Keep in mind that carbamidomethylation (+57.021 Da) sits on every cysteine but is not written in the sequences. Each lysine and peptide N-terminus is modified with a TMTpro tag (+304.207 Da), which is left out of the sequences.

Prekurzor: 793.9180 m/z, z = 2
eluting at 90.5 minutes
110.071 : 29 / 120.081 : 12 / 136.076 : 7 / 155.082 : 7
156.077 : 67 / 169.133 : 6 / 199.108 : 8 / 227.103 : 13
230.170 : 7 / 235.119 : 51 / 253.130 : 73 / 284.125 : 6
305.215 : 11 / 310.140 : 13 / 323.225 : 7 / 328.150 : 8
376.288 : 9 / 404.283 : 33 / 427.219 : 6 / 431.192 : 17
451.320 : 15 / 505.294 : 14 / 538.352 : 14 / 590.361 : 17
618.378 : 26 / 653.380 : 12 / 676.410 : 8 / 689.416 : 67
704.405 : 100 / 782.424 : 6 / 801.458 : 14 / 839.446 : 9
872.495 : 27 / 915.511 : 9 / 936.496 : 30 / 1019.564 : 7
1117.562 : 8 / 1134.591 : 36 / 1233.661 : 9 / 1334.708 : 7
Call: VWNPAFDVTPH
Reliability: 0.99
Other candidates: -
PTMs: only the fixed ones
Elemental formula: C69[13C]7H108N16[15N]2O19
Error: +0.1 ppm
Intensity explained: 66%
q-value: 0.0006
Residues the ladder does not order: none
Assignments:
b3: 704.405
y2: 253.130
y1: 156.077
y2-H2O: 235.119
b7: 1134.591
b1: 404.283
imm. H: 110.071
b5: 872.495
b2: 590.361
int(PAFD): 431.192
b4: 801.458
imm. F: 120.081
cleaved tag: 305.215
b8: 1233.661
a1: 376.288
a3: 676.410
b7-NH3: 1117.562
int(TP): 199.108
b6: 1019.564
b9: 1334.708

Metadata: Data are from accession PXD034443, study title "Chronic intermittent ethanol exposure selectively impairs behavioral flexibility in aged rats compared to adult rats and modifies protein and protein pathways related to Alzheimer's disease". The sample was taken from Rattus norvegicus. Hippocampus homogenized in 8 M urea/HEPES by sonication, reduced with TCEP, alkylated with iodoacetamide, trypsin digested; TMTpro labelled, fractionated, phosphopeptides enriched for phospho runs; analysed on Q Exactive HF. Sample details: material: hippocampus; time: young adult (8 weeks old at start); tmt mix: ethanol gavage and water gavage rats; fraction: 7. Digestion of the proteins employed trypsin. Instrument used: Q Exactive HF.